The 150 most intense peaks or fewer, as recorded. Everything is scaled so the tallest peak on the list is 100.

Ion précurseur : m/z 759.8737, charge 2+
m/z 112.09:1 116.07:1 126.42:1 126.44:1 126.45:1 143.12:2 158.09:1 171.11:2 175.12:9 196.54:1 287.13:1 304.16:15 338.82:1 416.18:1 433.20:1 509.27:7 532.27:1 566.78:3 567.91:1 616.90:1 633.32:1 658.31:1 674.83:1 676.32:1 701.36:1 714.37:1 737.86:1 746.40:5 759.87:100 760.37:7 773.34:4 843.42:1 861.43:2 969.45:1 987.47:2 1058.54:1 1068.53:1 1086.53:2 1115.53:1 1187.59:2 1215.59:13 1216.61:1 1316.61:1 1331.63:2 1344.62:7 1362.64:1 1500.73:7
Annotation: 112.09 = imm(R-17), 143.12 = a2, 158.09 = y1-17, 171.11 = b2, 175.12 = y1, 287.13 = y2-17, 304.16 = y2, 416.18 = y3-17, 433.20 = y3, 509.27 = y8^2, 532.27 = y4, 566.78 = y9^2, 633.32 = y5, 658.31 = b6, 674.83 = y11^2, 746.40 = y6, 759.87 = prec^2, 760.37 = prec^2 iso1, 773.34 = b7, 843.42 = y7-18, 861.43 = y7, 969.45 = b9-18, 987.47 = b9, 1058.54 = a10, 1068.53 = b10-18, 1086.53 = b10, 1115.53 = y9-17, 1187.59 = a11, 1215.59 = b11, 1344.62 = b12
Possible sequences:
1. VASEDRDLTVEER, 0.99
Mods: none; Cleavages seen: 10 of 12; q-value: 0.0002; From protein: 14-3-3 domain-containing protein (SMACR_00625, A0A8S8ZRF9); Organism: Sordaria macrospora; Observed mass: 1517.733 Da

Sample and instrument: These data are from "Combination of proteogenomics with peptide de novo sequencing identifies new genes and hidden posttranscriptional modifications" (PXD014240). The sample is from Sordaria macrospora. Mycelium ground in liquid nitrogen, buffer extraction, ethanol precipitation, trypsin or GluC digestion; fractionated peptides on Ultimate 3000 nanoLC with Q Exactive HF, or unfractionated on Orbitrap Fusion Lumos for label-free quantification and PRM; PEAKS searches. Sample details: strain: R19027 (wild type); genotype: wild type; genome: PRJNA391581; material: mycelium; time: 7 days; medium: BMM liquid medium; method: trypsin digestion, pH 8. The protease here was trypsin.